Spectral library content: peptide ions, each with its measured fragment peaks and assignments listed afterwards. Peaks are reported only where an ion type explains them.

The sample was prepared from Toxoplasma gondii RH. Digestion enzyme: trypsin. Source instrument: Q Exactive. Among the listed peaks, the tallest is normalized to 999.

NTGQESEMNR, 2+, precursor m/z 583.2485
101.071 46 imm(Q)
159.077 35 int TG
175.119 84 y1
186.087 65 int GQ
188.103 453 a2
198.087 60 b2-H2O
199.072 63 b2-NH3
216.098 541 b2
255.108 67 b3-H2O
272.136 46 y2-NH3
273.119 58 b3
287.135 36 int TGQ
289.162 98 y2
383.166 52 y6^2+
384.149 47 b4-NH3
401.177 42 b4
420.202 186 y3
438.188 86 y7-H2O^2+
467.189 37 y8-NH3^2+
517.222 45 y9-H2O^2+
526.227 59 y9^2+
549.245 142 y4
574.242 123 precursor-H2O^2+
636.276 546 y5
747.305 81 y6-H2O
765.318 603 y6
876.353 60 y7-NH3
893.376 221 y7
933.370 95 y8-NH3
950.398 999 y8
Posterior probability: 99%

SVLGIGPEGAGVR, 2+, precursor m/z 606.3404
143.118 44 int LG-CO
159.113 352 a2
171.112 71 int LG
175.119 85 y1
185.165 118 int VL-CO
187.108 374 b2
213.160 48 int VL
282.181 59 b3-H2O
300.192 97 b3
339.202 118 b4-H2O
343.185 87 y7^2+
357.213 234 b4
371.697 95 y8^2+
428.236 66 y9^2+
459.267 111 y5
504.285 39 y11-H2O^2+
513.290 42 y11^2+
685.362 369 y7
742.383 999 y8
855.468 117 y9
912.487 428 y10
1025.571 168 y11
Posterior probability: 99%

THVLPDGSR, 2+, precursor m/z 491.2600
110.072 77 imm(H)
175.119 166 y1
211.119 59 a2
221.104 51 b2-H2O
239.114 999 b2
319.173 448 y3
338.182 613 b3
434.200 152 y4
440.736 192 y8^2+
451.267 91 b4
531.252 568 y5
644.335 457 y6
743.404 787 y7
Posterior probability: 99%

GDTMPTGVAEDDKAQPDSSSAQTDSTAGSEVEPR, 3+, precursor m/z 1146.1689
104.053 72 imm(M)
175.119 82 y1
256.092 287 b3-H2O
272.171 527 y2
274.103 856 b3
355.198 78 int PTGV
387.133 122 b4-H2O
401.212 172 y3
405.143 80 b4
629.319 87 y5
716.349 105 y6
741.321 124 b8-H2O
759.333 137 b8
773.376 365 y7
844.414 236 y8
945.463 140 y9
951.912 72 b19^2+
960.924 568 y19^2+
1032.492 215 y10
1248.570 282 y12
1304.055 106 y25^2+
1339.585 413 y26^2+
1376.617 174 y13
1417.645 139 y28^2+
1498.639 82 b15-H2O
1507.666 87 y30-H2O^2+
1516.655 999 b15
1920.822 90 y19
Posterior probability: 99%